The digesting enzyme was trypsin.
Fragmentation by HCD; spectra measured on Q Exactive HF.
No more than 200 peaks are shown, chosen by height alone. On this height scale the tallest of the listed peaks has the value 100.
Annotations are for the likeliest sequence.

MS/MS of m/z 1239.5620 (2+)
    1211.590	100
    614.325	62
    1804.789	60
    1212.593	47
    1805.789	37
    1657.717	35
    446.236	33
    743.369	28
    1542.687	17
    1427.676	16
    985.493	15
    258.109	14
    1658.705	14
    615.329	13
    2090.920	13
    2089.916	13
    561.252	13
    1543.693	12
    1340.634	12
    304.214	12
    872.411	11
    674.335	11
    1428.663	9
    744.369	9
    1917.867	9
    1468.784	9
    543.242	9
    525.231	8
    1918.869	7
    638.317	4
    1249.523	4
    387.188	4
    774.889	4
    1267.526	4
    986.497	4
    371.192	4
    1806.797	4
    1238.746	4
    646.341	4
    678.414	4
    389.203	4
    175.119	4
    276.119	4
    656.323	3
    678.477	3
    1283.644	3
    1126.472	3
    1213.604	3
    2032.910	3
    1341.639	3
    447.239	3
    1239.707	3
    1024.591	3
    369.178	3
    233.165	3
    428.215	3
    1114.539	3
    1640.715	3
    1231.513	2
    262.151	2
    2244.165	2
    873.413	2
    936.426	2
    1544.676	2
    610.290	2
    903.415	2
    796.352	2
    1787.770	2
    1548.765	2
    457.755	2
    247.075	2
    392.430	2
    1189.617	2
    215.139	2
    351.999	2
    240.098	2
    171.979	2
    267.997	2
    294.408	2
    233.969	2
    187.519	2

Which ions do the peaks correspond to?
* 175.119 = y1 +R
* 262.151 = y2 +S
* 446.236 = y4 +PS
* 614.325 = y6 +PA
* 743.369 = y7 +E
* 872.411 = y8 +E
* 985.493 = y9 +L
* 1114.539 = y10 +E
* 1211.590 = y11 +P
* 1340.634 = y12 +E
* 1427.676 = y13 +S
* 1542.687 = y14 +D
* 1657.717 = y15 +D
* 1804.789 = y16 +F
* 1917.867 = y17 +I
* 2089.916 = y19 +GD
* 276.119 = b3 +SST
* 389.203 = b4 +L
* 561.252 = b6 +GD
* 674.335 = b7 +I
* 936.426 = b9 +FD
* 1267.526 = b12 +DSE
* 1787.770 = y16-NH3
* 258.109 = b3-H2O
* 371.192 = b4-H2O
* 428.215 = b5-H2O
* 543.242 = b6-H2O
* 656.323 = b7-H2O
* 1249.523 = b12-H2O
* 646.341 = a7
* 215.139 = int. TL
* 387.188 = int. TLGD
* 447.239 = y4+i
* 615.329 = y6+i
* 744.369 = y7+i
* 873.413 = y8+i
* 986.497 = y9+i
* 1212.593 = y11+i
* 1213.604 = y11+2i
* 1341.639 = y12+i
* 1543.693 = y14+i
* 1805.789 = y16+i
* 1806.797 = y16+2i
* 1918.869 = y17+i
* 2090.920 = y19+i

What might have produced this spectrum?
SSTLGDIFDDSEPELEEPAPSSR (99%)